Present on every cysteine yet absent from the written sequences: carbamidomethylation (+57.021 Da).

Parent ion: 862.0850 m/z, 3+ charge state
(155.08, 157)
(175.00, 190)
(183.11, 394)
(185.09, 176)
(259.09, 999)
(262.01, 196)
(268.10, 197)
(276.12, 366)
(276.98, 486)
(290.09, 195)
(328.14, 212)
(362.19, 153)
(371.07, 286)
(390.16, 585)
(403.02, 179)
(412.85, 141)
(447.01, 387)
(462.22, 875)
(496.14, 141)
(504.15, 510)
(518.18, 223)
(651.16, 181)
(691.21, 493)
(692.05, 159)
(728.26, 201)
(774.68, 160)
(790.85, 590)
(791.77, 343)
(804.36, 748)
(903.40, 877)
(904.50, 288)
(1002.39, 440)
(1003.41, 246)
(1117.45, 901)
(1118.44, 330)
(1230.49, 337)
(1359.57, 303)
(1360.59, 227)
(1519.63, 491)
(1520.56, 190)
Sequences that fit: {"[Acetyl]-SFLGGFFGPICEIDVVLNDGETR": "99%"}
PTMs: acetylation on the N-terminus
Theoretical neutral mass: 2583.2315 Da
Error: +0.6 ppm
Bond coverage: 16 of 22
Stretches of unproven order: S1-F2, F7-I10, N18-D19, G20-E21
Matched peaks: y1 = 175.00, y2-NH3 or b2-H2O = 259.09, y2 = 276.12, b2 = 276.98, a3 = 362.19, b3 = 390.16, y7²⁺ = 403.02, b4 = 447.01, y4 = 462.22, b5 = 504.15, b6 = 651.16, y6 = 691.21, y6 13C = 692.05, y7 = 804.36, y8 = 903.40, y8 13C = 904.50, y9 = 1002.39, y9 13C = 1003.41, y10 = 1117.45, y10 13C = 1118.44, y11 = 1230.49, y12 = 1359.57, y12 13C = 1360.59, y13 = 1519.63, y13 13C = 1520.56

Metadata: For digestion, trypsin was used. Tandem mass spectra were obtained by HCD. Fragment m/z values are accurate only to about 0.5.